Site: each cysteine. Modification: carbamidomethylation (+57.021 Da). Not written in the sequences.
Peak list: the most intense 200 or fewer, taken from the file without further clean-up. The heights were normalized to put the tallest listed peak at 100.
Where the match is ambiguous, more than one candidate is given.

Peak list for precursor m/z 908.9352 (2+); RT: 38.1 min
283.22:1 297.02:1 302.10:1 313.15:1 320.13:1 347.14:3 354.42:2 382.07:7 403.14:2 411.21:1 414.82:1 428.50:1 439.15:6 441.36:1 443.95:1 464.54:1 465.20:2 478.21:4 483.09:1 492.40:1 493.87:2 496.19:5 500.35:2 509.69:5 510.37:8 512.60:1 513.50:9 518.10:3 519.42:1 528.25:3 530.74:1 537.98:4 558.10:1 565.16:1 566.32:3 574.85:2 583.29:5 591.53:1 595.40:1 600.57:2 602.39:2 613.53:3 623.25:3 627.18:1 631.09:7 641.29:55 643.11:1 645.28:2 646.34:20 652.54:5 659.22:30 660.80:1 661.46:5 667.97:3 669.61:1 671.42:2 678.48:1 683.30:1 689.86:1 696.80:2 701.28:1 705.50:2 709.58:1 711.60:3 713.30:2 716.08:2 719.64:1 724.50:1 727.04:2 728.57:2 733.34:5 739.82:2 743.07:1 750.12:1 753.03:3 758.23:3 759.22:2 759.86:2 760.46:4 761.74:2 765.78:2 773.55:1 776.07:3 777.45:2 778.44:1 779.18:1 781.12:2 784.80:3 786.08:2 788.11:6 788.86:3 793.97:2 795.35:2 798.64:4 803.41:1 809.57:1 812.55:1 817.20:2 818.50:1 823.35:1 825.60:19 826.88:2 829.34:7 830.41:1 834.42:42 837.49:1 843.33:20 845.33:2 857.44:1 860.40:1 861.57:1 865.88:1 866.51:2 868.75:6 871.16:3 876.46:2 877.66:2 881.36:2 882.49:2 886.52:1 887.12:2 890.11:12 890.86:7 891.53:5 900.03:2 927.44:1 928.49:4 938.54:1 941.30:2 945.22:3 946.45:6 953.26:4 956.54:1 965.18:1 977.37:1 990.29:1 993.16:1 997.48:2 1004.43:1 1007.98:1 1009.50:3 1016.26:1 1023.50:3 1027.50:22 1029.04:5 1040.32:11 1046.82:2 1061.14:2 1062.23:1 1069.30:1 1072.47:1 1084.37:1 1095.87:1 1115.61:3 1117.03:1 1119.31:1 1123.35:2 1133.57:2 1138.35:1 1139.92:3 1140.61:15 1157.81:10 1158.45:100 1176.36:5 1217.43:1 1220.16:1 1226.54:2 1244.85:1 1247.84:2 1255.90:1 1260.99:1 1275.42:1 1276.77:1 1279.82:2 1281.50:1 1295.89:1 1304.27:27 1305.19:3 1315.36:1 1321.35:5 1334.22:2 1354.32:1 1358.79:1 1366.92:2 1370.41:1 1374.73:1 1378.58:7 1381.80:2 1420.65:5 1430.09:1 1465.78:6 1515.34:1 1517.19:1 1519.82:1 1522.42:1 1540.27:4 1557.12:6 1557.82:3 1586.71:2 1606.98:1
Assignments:
513.50	y5
641.29	y6 +K
946.45	y9 +GTF
1158.45	y11 +PD
1378.58	y13 +GY
1465.78	y14 +S
439.15	b4
659.22	b6 +GY
871.16	b8 +PD
1176.36	b11 +GTF
1304.27	b12 +K
1586.71	b15 +PNA
623.25	y6-H2O
1140.61	y11-H2O
478.21	b5-H2O
834.42	b16-H2O++
631.09	a6
843.33	b16++ or a8
1305.19	b12 isotope
Matches:
1. GYMSGYPDGTFKPNAVL | very high, 99%
Formula: C83H121N19O25S | Error: +3.1 ppm | Backbone bonds with an ion: 7 of 16 | From protein: Endo-1,4-beta-xylanase A (xynA1_11, A0A136WAY2) | Measured neutral mass: 1815.856 Da

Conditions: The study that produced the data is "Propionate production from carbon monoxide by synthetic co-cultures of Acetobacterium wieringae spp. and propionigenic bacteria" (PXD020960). Species listed for the study: Acetobacterium wieringae and Anaerotignum neopropionicum DSM 3847. The sample: strain: Acetobacterium wieringae strain JM + Anaerotignum neopropionicum DSM 3847; material: cell pellet; treatment: carbon monoxide with 20 mM acetate; medium: basal medium with 1 mM formate, 0.1 g/L yeast extract, 20 mM acetate, CO/N2/CO2 (50:30:20) headspace; time: day 15; extract: SDS lysate, in-gel trypsin digest; fraction: gel slice 3. Enzyme used for proteolysis: trypsin. These are CID spectra acquired on LTQ Orbitrap. Low-resolution MS/MS; allow 0.5 m/z on fragment masses.